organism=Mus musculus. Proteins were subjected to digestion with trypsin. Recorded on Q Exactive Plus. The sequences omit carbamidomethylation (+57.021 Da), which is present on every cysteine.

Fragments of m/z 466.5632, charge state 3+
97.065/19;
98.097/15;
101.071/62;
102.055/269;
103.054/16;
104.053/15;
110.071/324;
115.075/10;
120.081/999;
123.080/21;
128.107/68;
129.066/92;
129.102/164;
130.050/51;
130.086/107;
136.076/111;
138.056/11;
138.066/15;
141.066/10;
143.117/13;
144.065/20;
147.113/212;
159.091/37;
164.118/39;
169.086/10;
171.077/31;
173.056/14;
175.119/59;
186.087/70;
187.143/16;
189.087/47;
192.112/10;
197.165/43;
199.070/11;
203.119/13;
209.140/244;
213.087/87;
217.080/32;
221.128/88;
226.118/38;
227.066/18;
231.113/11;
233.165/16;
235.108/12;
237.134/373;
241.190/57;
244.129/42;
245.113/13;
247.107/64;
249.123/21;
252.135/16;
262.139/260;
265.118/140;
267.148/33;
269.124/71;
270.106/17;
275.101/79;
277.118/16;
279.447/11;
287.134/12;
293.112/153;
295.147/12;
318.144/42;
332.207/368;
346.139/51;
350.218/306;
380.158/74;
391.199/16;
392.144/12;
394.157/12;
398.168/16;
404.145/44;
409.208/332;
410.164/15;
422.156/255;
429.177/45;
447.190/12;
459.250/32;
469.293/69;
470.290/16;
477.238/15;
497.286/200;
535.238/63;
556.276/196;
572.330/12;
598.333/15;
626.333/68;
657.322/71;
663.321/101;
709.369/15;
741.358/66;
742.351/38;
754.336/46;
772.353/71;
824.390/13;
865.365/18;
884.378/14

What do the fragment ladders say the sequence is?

Given a precursor m/z of 466.5632 and a charge of 3+, the neutral mass equals 1396.668 Da.

y ladder from the C-terminus, baseline water + proton = 19.018:
y1 147.113: +128.095 = K
y2 262.139: +115.026 = D
y3 409.208: +147.069 = F
y4 556.276: +147.068 = F
y5 657.322: +101.046 = T
y6 772.353: +115.031 = D
Step from the final y ion to the whole peptide (MH+): 625.32 = unidentified residues

The b-ion series, read from the N-terminus, with a start of 1.007 (one proton):
b2 237.134: +236.127 = a mass that would fit H + V
b3 350.218: +113.084 = L/I
b4 497.286: +147.068 = F
b5 626.333: +129.047 = E
b6 741.358: +115.025 = D

These steps get as far as (236.127 Da)LFEDTFFDK, leaving the gaps open. Leu and Ile weigh the same, so both are written L.

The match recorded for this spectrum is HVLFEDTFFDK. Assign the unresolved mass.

Gap 236.127 -> HV (236.127)
Whole peptide: calculated 1396.666 Da, measured 1396.668.

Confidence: very strong
Interpreted peaks: 102.055 immonium E, 110.071 immonium H, 120.081 immonium F, 129.102 y1-H2O, 130.086 y1-NH3, 147.113 y1, 189.087 internal-DT-CO, 199.070 internal-DT-H2O, 209.140 a2, 217.080 internal-DT, 221.128 internal-TF-CO, 231.113 internal-TF-H2O, 237.134 b2, 244.129 y2-H2O, 245.113 y2-NH3, 249.123 internal-TF, 262.139 y2, 277.118 internal-FE, 332.207 b3-H2O, 350.218 b3, 391.199 y3-H2O, 392.144 internal-FED, 409.208 y3, 469.293 a4, 497.286 b4, 556.276 y4, 598.333 a5, 626.333 b5, 657.322 y5, 741.358 b6, 754.336 y6-H2O, 772.353 y6, 824.390 b7-H2O